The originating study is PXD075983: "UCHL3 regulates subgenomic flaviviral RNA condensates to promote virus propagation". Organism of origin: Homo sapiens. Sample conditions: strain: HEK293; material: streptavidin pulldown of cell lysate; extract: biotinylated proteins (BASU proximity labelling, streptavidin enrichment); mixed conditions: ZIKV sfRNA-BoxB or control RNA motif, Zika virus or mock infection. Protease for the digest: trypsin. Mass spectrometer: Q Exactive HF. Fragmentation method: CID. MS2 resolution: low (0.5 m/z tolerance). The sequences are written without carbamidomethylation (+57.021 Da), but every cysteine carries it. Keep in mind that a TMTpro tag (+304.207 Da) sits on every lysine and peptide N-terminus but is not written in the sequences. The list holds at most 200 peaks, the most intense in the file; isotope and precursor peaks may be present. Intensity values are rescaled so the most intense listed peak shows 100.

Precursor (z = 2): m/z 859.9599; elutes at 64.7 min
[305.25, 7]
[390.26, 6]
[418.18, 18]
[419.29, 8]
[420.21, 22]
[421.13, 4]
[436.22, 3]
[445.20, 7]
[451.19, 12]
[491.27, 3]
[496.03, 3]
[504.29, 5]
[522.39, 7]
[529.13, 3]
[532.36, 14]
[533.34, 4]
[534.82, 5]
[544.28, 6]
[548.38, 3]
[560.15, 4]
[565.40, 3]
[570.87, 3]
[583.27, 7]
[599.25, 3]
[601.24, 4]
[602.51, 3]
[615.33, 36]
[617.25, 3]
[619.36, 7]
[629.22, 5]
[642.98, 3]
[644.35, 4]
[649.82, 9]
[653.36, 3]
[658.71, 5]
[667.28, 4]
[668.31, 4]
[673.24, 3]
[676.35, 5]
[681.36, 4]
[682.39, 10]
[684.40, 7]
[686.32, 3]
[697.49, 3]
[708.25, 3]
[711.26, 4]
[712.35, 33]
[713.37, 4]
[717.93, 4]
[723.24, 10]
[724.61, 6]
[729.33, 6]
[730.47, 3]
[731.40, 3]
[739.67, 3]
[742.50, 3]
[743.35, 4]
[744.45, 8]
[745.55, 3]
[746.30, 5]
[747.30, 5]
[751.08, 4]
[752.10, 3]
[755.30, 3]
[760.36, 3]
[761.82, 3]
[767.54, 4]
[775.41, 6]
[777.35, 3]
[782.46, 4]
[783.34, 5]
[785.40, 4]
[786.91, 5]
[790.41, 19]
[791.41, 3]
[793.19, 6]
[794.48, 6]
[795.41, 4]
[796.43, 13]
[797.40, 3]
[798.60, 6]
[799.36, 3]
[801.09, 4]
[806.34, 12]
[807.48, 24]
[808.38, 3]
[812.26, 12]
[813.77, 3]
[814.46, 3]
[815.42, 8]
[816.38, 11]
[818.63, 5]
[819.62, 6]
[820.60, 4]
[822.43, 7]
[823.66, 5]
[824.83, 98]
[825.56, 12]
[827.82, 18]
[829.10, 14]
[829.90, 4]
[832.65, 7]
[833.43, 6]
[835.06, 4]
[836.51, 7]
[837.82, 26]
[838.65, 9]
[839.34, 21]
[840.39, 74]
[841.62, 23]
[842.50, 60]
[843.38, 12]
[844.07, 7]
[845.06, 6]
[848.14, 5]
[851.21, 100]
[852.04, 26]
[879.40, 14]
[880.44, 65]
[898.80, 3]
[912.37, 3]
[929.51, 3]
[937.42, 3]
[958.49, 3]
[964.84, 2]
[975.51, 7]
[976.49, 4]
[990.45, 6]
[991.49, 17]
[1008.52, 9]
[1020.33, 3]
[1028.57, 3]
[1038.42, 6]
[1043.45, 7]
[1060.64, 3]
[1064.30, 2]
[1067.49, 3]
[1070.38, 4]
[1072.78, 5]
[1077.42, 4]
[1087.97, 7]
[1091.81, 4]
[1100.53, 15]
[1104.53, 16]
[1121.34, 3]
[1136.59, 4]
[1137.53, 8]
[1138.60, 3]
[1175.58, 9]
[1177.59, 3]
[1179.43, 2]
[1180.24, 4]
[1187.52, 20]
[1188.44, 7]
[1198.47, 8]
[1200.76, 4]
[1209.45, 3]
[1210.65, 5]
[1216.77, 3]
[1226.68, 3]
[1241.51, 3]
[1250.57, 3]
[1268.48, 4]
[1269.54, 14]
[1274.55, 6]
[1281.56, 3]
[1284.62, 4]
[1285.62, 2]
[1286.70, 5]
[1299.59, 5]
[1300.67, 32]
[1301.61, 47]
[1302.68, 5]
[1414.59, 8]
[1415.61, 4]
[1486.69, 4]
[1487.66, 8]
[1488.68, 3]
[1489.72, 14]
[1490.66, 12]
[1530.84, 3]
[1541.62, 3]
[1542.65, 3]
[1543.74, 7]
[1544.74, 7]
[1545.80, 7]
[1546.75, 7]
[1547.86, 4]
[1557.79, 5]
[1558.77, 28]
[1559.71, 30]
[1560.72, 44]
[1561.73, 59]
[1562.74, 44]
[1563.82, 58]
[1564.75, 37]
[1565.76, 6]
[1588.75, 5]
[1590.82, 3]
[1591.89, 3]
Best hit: LNSGNANEAVNGVR - 0.99
Precursor mass error: +1.2 ppm
Matched intensity: 20%
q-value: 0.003
Protein: Eukaryotic translation initiation factor 4 gamma 2 (EIF4G2, P78344)
Position in protein: 556-569
Cleavage: one end was not made by the enzyme
Residues the ladder does not order: A6-N7, N11-V13
Identified fragments: p-18^2 851.21 | y13 1301.61 | y6 615.33 | y12 1187.52 | b5 790.41 | b1 418.18 | b8 1104.53 | y11 1100.53 | b2 532.36 | b9 1175.58 | y7 744.45 | b13 1544.74 | b13 iso1 1545.80 | y12 iso1 1188.44 | b3 619.36 | y4 445.20 | b7 975.51 | a1 390.26 | y5 544.28 | b10 1274.55 | y13 iso1 1302.68 | b4 676.35 | a2 504.29 | b2 iso1 533.34 | b7 iso1 976.49 | y7 iso1 745.55 | y9 929.51 | b7-17 958.49 | b5 iso1 791.41